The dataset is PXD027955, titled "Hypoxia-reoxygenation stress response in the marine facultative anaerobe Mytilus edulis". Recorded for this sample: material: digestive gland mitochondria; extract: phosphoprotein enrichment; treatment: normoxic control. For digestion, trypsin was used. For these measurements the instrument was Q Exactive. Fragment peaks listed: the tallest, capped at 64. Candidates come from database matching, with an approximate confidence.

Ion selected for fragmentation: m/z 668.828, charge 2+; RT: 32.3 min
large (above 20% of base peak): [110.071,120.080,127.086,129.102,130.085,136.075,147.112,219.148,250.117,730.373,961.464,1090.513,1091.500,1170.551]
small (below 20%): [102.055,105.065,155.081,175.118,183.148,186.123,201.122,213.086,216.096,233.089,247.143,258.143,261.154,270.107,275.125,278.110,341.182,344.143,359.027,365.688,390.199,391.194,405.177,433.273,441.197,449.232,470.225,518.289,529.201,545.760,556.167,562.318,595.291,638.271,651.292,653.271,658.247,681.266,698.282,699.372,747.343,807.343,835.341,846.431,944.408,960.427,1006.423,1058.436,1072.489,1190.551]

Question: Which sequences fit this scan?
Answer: FVEDFHETGKK, probability 99%

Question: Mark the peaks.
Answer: 147.112: y1, 433.273: y4, 562.318: y5, 699.372: y6, 846.431: y7, 961.464: y8, 1090.513: y9, 545.760: y9^2+, 595.291: y10^2+, 247.143: b2, 638.271: b5, 1190.551: b10, 129.102: y1-H2O, 130.085: y1-NH3, 341.182: y6-H2O^2+, 1072.489: y9-H2O, 219.148: a2, 186.123: int(GK), 344.143: int(VED), 529.201: int(EDFH), 102.055: Imm-E, 110.071: Imm-H, 120.080: Imm-F

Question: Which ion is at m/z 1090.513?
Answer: m/z 1090.513 represents y9, namely the last 9 residues (EDFHETGKK), charge 1+.